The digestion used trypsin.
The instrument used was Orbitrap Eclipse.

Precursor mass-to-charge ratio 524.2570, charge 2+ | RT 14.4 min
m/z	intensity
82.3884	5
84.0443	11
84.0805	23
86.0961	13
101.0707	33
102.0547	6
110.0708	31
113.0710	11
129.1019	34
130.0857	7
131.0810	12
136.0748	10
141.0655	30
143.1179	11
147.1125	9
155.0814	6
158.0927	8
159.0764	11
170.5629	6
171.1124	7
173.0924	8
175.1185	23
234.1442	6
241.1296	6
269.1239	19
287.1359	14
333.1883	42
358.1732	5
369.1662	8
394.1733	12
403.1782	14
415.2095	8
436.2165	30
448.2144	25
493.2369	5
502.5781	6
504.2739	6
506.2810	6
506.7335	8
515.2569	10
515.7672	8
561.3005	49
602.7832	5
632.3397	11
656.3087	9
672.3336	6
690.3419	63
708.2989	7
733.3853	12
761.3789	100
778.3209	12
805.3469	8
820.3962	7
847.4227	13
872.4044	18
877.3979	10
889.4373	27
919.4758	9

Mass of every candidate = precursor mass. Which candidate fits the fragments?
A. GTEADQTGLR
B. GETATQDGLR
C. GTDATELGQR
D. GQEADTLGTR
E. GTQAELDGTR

E (GTQAELDGTR).

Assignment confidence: very strong, 99%
Peak annotations: 84.0443 (imm(E-H2O)), 86.0961 (imm(L/I)), 101.0707 (imm(Q)), 102.0547 (imm(E)), 131.0810 (a2), 141.0655 (b2-H2O), 158.0927 (y1-NH3), 159.0764 (b2), 175.1185 (y1), 269.1239 (b3-H2O), 287.1359 (b3), 333.1883 (y3), 358.1732 (b4), 436.2165 (y8-H2O^2+), 448.2144 (y4), 515.2569 (precursor-H2O^2+), 561.3005 (y5), 672.3336 (y6-H2O), 690.3419 (y6), 761.3789 (y7), 872.4044 (y8-NH3), 889.4373 (y8)